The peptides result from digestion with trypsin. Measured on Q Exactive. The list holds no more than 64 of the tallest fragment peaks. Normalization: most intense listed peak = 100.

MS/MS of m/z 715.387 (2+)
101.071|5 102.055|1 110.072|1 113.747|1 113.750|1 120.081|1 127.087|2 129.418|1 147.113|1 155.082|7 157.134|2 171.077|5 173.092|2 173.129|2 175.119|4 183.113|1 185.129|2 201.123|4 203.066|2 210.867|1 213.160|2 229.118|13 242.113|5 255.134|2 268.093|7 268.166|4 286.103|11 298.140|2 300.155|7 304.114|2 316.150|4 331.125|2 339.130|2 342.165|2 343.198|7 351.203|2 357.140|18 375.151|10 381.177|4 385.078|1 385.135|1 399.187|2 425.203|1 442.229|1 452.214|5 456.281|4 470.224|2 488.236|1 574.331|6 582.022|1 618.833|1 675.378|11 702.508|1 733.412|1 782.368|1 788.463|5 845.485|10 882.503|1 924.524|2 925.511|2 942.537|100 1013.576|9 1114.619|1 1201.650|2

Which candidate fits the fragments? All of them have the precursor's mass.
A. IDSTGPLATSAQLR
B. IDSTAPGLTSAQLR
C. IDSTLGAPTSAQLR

The answer is IDSTAPGLTSAQLR, option B. The matched b and y ions number 8 for A, 12 for B and 8 for C.

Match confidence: confident
Labelled peaks: 101.071 imm. Q | 127.087 int PG-CO | 155.082 int PG | 173.092 int TA | 175.119 y1 | 201.123 a2 | 203.066 int DS | 229.118 b2 | 268.166 int PGL | 286.103 int DST-H2O | 298.140 b3-H2O | 304.114 int DST | 316.150 b3 | 375.151 int DSTA | 399.187 b4-H2O | 470.224 b5-H2O | 488.236 b5 | 574.331 y5 | 675.378 y6 | 788.463 y7 | 845.485 y8 | 924.524 y9-H2O | 925.511 y9-NH3 | 942.537 y9 | 1013.576 y10 | 1114.619 y11 | 1201.650 y12